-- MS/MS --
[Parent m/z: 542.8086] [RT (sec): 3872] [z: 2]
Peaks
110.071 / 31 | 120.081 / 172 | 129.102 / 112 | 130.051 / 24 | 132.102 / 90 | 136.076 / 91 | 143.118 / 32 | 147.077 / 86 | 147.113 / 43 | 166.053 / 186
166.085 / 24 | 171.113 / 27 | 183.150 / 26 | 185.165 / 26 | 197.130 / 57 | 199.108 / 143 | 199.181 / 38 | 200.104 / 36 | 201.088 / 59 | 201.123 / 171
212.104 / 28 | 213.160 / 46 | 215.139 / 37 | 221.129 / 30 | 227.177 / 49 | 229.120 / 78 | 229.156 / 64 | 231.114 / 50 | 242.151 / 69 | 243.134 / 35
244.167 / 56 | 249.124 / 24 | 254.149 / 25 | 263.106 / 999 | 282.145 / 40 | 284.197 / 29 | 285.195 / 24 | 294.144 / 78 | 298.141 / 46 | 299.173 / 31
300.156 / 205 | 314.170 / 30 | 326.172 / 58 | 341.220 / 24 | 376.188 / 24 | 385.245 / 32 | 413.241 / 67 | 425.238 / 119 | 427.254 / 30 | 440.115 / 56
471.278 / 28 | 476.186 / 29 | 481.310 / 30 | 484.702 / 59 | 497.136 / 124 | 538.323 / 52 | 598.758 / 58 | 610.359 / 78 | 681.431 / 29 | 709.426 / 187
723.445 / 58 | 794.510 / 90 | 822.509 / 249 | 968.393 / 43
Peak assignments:
* 166.05 = y1
* 263.11 = y2
* 376.19 = y3
* 285.20 = b3
* 481.31 = b5
* 610.36 = b6
* 709.43 = b7
* 822.51 = b8
* 199.11 = y2-CH4SO
* 681.43 = a7
* 794.51 = a8
* 254.15 = internal GVP
* 326.17 = internal PVE
* 425.24 = internal VPVE
* 538.32 = internal PVEVI
Assignment: KGVPVEVIPM[Oxidation]
Chance of being right: 0.99
Mods: oxidation on M10
Share of listed intensity explained: 45%
Backbone bonds with an ion: 6 of 9
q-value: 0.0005
Termini: one end was not made by the enzyme
Residues whose order the peaks leave open: K1-V3, P4-V5

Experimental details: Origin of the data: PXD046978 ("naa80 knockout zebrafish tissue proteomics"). The sample derives from Danio rerio. Sample conditions: material: gut; genotype: wild type. Proteins were subjected to digestion with trypsin. Run on Orbitrap Exploris 480, fragmented with HCD.